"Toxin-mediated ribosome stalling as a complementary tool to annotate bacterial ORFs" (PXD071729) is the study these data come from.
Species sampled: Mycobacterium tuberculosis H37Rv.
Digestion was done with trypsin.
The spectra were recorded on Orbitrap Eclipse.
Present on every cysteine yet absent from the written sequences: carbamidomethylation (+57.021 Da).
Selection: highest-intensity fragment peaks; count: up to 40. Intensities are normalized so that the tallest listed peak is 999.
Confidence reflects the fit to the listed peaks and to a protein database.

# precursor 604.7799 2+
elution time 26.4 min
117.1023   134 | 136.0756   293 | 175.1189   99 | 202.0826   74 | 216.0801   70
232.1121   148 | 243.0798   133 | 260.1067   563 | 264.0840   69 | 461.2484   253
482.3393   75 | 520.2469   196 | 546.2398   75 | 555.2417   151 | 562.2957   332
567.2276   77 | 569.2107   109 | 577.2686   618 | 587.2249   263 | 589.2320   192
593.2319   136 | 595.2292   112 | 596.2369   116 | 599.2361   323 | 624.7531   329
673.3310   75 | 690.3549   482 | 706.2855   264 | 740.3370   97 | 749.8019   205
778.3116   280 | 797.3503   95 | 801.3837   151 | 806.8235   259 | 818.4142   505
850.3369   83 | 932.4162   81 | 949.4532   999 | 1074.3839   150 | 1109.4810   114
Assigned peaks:
175.1189,y1
232.1121,a2
260.1067,b2
461.2484,y4
546.2398,y9-H2O++
555.2417,y9++
562.2957,y5
673.3310,y6-NH3
690.3549,y6
801.3837,y7-NH3
818.4142,y7
949.4532,y8
1109.4810,y9
Proposed peptide: VCMQQTGQTR (0.99)
Error: +1.2 ppm; Explained intensity: 45%; Bonds covered: 7 of 9; Source protein: Serine/threonine-protein kinase PknF (pknF, P9WI75); Taxon: Mycobacterium tuberculosis; Residues whose order the peaks leave open: G7-T9